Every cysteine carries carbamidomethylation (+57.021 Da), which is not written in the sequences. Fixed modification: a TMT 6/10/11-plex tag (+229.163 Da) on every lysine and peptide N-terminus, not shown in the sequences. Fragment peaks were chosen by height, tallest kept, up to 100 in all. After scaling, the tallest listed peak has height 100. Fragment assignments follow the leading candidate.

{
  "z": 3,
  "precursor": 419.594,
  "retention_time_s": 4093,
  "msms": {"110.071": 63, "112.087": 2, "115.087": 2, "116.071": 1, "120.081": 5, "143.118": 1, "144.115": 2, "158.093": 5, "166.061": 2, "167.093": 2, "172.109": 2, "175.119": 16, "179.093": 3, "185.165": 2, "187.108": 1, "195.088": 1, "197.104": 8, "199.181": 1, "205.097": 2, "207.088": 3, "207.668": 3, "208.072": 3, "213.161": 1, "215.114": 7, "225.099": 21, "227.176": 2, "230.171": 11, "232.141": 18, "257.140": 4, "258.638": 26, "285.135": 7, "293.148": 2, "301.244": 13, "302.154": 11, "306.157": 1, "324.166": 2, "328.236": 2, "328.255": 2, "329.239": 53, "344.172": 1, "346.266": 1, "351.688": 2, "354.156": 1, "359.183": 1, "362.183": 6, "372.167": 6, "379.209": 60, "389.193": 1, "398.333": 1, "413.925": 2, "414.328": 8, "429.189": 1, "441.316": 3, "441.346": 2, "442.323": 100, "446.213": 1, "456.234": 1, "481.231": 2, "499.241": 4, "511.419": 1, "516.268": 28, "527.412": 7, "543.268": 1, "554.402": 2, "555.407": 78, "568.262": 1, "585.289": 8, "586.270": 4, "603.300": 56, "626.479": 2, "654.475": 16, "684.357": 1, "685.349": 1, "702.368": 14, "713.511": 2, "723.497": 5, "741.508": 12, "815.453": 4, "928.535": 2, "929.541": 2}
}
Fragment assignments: y1 at 175.119; y2 at 232.141; y3 at 379.209; y4 at 516.268; y4^2+ at 258.638; y5 at 603.300; y5^2+ at 302.154; y6 at 702.368; y6^2+ at 351.688; y7 at 815.453; y8 at 928.535; b1 at 329.239; b2 at 442.323; b3 at 555.407; b4 at 654.475; b5 at 741.508; y1-NH3 at 158.093; y2-NH3 at 215.114; y3-NH3 at 362.183; y4-NH3 at 499.241; y5-H2O at 585.289; y5-NH3 at 586.270; y5-H2O^2+ at 293.148; y6-H2O at 684.357; y6-NH3 at 685.349; b5-H2O at 723.497; a1 at 301.244; a2 at 414.328; a3 at 527.412; a4 at 626.479; a5 at 713.511; internal-LV-CO at 185.165; internal-VS at 187.108; internal-SH-CO at 197.104; internal-IL-CO at 199.181; internal-FG at 205.097; internal-SH-H2O at 207.088; internal-LV at 213.161; internal-SH at 225.099; internal-IL at 227.176; internal-HF-CO at 257.140; internal-HF at 285.135; internal-VSH-H2O at 306.157; internal-VSH at 324.166; internal-SHF-H2O at 354.156; internal-SHF at 372.167; internal-SHFG at 429.189; immonium H at 110.071; immonium R-NH3 at 112.087; immonium F at 120.081; intact tag at 230.171
Peptide: VILVSHFGR - very strong, 99%
PTMs: only the fixed ones
Molecular formula: C56[13C]4H98N15[15N]O13
Explained intensity: 93%
Stretches of unproven order: none

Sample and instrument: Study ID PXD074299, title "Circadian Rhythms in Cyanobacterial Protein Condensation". Sample origin: Synechococcus elongatus PCC 7942 = FACHB-805. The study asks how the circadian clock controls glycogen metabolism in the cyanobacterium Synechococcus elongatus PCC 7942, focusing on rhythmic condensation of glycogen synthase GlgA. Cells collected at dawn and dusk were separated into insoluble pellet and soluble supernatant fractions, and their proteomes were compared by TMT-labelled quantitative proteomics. Recorded for this sample: strain: PCC 7942; time: dusk; extract: insoluble pellet fraction. Protein cleavage by trypsin. Fragmentation by HCD; spectra measured on Orbitrap Fusion Lumos.